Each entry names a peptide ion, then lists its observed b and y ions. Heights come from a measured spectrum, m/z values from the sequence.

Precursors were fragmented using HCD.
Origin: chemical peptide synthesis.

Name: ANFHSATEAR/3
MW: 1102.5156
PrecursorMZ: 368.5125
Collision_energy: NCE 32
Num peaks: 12
175.119 30 y1
186.087 8 b2
246.156 76 y2
375.199 29 y3
386.191 29 y7^2
459.725 5 y8^2
465.209 1 b9^2
476.246 25 y4
516.747 2 y9^2
547.283 25 y5
634.315 100 y6
771.374 18 y7

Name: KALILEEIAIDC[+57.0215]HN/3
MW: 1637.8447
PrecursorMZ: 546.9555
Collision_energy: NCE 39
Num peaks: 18
133.061 24 y1
200.139 4 b2
270.120 99 y2
313.223 24 b3
329.634 8 y5^2
399.242 2 b7^2
426.307 55 b4
430.150 64 y3
539.392 40 b5
545.177 100 y4
658.261 56 y5
668.434 50 b6
729.298 73 y6
797.477 98 b7
842.383 8 y7
910.561 16 b8
971.425 2 y8
981.598 8 b9

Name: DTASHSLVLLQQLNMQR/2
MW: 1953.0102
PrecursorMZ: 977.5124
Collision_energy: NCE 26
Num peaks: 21
175.119 9 y1
512.210 27 b5
548.261 27 y4
599.242 36 b6
661.345 18 y5
712.326 36 b7
789.404 36 y6
790.440 27 y13^2
811.394 73 b8
833.956 18 y14^2
917.462 64 y7
919.999 27 y16^2
924.479 36 b9
1030.546 64 y8
1037.563 27 b10
1143.630 100 y9
1165.621 9 b11
1242.699 55 y10
1355.783 36 y11
1406.764 18 b13
1442.815 55 y12

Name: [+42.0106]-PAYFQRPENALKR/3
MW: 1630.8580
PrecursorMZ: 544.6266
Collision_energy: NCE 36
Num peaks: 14
175.119 25 y1
211.108 38 b2
303.214 2 y2
374.171 5 b3
414.240 1 y7^2
416.298 2 y3
487.335 2 y4
492.291 9 y8^2
556.320 27 y9^2
601.378 6 y5
629.854 86 y10^2
711.386 81 y11^2
746.905 100 y12^2
827.473 19 y7

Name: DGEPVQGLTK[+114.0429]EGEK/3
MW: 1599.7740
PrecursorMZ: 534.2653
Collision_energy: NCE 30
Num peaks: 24
147.113 6 y1
173.056 30 b2
276.155 1 y2
302.098 23 b3
333.177 9 y3
352.682 1 y5^2
399.151 2 b4
403.206 5 y6^2
459.748 2 y7^2
462.219 9 y4
488.259 3 y8^2
498.219 2 b5
552.288 9 y9^2
601.822 7 y10^2
650.349 100 y11^2
683.299 2 b7
704.357 9 y5
714.870 2 y12^2
743.381 1 y13^2
805.405 20 y6
918.489 4 y7
975.511 24 y8
1103.569 16 y9
1202.638 3 y10

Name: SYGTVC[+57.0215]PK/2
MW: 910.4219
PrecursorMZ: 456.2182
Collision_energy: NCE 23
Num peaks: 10
244.166 4 y2
251.103 27 b2
308.124 4 b3
404.196 5 y3
409.172 2 b4
412.702 5 y7^2
503.265 7 y4
604.312 6 y5
661.334 100 y6
824.397 1 y7

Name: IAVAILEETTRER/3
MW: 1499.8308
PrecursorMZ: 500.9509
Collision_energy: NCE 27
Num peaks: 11
175.119 2 y1
185.128 19 b2
284.197 4 b3
355.234 3 b4
396.204 2 y6^2
460.725 3 y7^2
517.267 13 y8^2
573.809 24 y9^2
609.328 58 y10^2
658.862 100 y11^2
694.381 60 y12^2

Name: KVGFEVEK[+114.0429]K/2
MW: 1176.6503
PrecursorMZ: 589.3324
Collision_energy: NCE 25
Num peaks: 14
147.113 11 y1
228.171 13 b2
389.251 24 y2
432.261 5 b4
518.293 11 y3
525.285 7 y8^2
561.303 15 b5
617.362 10 y4
746.404 16 y5
789.414 23 b7
893.473 6 y6
950.494 100 y7
1031.552 14 b8
1049.563 54 y8

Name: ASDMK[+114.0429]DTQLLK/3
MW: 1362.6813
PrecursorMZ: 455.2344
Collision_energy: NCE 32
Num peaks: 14
147.113 95 y1
159.076 40 b2
260.197 64 y2
274.103 23 b3
373.281 40 y3
405.144 3 b4
480.280 16 y7^2
501.340 20 y4
545.800 26 y8^2
602.387 39 y5
646.829 6 y10^2
717.414 100 y6
959.552 30 y7
1090.593 5 y8

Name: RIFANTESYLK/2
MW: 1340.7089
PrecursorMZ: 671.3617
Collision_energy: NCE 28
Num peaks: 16
147.113 51 y1
260.197 39 y2
352.198 2 b6^2
416.719 7 b7^2
423.260 11 y3
460.235 15 b8^2
510.292 19 y4
602.341 11 b5
639.335 4 y5
703.389 7 b6
832.431 37 b7
919.463 58 b8
1072.531 6 y9
1082.526 100 b9
1185.615 7 y10
1195.611 62 b10

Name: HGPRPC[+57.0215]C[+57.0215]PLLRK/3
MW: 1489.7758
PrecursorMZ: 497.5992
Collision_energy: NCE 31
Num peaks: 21
147.113 6 y1
195.088 27 b2
224.624 2 b4^2
273.151 1 b5^2
303.214 1 y2
313.721 2 y5^2
353.166 2 b6^2
416.298 1 y3
433.181 7 b7^2
448.242 2 b4
522.278 2 y8^2
529.382 2 y4
538.250 6 b9^2
594.792 2 b10^2
626.435 11 y5
648.855 53 y10^2
672.842 1 b11^2
677.366 100 y11^2
705.325 1 b6
786.465 2 y6
1043.549 3 y8

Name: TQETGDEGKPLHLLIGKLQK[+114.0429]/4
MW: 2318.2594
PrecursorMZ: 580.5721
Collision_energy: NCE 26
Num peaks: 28
230.114 38 b2
261.156 8 y1
359.156 6 b3
389.214 2 y2
400.753 2 y6^2
431.874 5 b12^3
457.295 1 y7^2
469.569 13 b13^3
502.298 2 y3
507.263 7 b14^3
513.837 3 y8^2
520.331 3 y13^3
563.345 4 y14^3
582.367 3 y9^2
620.695 7 y16^3
647.307 10 b12^2
654.377 20 y17^3
687.415 34 y5
697.392 100 y18^3
703.849 6 b13^2
740.078 8 y19^3
760.391 3 b14^2
779.993 4 y13^2
800.499 26 y6
844.515 3 y14^2
913.583 18 y7
930.539 6 y16^2
1026.667 3 y8

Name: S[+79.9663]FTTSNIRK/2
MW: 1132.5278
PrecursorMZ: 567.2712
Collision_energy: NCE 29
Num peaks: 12
147.113 19 y1
303.214 20 y2
315.074 24 b2
359.714 16 y6^2
410.238 76 y7^2
416.122 19 b3
416.298 11 y3
483.772 49 y8^2
530.341 38 y4
617.373 90 y5
718.421 100 y6
819.468 56 y7

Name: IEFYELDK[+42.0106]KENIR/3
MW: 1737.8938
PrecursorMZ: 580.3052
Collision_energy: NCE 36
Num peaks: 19
175.119 21 y1
243.134 68 b2
288.203 13 y2
390.202 3 b3
402.246 28 y3
415.248 54 y6^2
472.762 27 y7^2
529.304 45 y8^2
531.289 53 y4
593.825 37 y9^2
659.383 64 y5
675.357 46 y10^2
748.891 37 y11^2
813.412 17 y12^2
829.489 72 y6
944.516 100 y7
1057.600 80 y8
1186.643 64 y9
1349.706 19 y10